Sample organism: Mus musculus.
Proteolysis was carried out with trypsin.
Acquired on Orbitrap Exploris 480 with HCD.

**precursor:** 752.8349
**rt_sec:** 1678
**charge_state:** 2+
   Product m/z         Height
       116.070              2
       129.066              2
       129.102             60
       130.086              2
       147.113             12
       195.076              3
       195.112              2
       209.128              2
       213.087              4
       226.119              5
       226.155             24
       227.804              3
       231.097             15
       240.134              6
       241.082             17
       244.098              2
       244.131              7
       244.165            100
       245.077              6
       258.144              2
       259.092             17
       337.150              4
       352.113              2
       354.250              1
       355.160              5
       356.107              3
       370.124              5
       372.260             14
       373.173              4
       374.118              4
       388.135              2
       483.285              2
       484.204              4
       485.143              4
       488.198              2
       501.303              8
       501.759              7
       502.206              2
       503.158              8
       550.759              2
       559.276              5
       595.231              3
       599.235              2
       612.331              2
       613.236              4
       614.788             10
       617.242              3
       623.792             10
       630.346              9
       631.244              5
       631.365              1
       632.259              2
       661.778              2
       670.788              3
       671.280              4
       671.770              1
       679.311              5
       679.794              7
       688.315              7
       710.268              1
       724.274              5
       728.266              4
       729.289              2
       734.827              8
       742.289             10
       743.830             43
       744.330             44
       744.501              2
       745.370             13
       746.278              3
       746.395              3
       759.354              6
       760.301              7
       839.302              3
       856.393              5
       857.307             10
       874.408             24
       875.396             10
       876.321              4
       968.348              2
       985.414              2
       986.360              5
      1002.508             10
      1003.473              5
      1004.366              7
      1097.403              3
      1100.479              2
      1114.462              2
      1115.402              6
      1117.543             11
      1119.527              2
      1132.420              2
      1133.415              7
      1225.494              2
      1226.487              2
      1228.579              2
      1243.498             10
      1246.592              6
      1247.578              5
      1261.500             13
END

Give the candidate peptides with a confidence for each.
EEEDKEDEEKPK (0.99)

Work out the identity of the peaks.
129.102,y1-H2O
130.086,y1-NH3
147.113,y1
226.155,y2-H2O
231.097,a2
240.134,internal-KE-H2O
241.082,b2-H2O
244.131,internal-DK
244.165,y2
245.077,internal-ED
258.144,internal-KE
259.092,b2
354.250,y3-H2O
355.160,internal-EDK-H2O
356.107,internal-EED-H2O
370.124,b3-H2O
372.260,y3
373.173,internal-EDK
374.118,internal-EED
388.135,b3
483.285,y4-H2O
488.198,internal-DKED
501.303,y4
501.759,y8++
503.158,b4
550.759,y9-NH3++
559.276,y9++
612.331,y5-H2O
614.788,y10-H2O++
623.792,y10++
630.346,y5
679.311,y11-H2O++
688.315,y11++
742.289,b6-H2O
743.830,prec-H2O++
744.330,prec-NH3++
745.370,y6
760.301,b6
857.307,b7-H2O
874.408,y7
986.360,b8-H2O
1002.508,y8
1004.366,b8
1115.402,b9-H2O
1117.543,y9
1133.415,b9
1228.579,y10-H2O
1243.498,b10-H2O
1246.592,y10
1261.500,b10

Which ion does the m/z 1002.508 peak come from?
m/z 1002.508 represents y8, namely the last 8 residues (KEDEEKPK), charge 1+.

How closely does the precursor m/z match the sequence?
Calculation gives m/z 752.8361, hence an error of -1.6 ppm.

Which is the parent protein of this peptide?
Heat shock protein HSP 90-beta (Hsp90ab1, P11499), residues 238 to 249.

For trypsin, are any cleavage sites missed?
1 (after K5).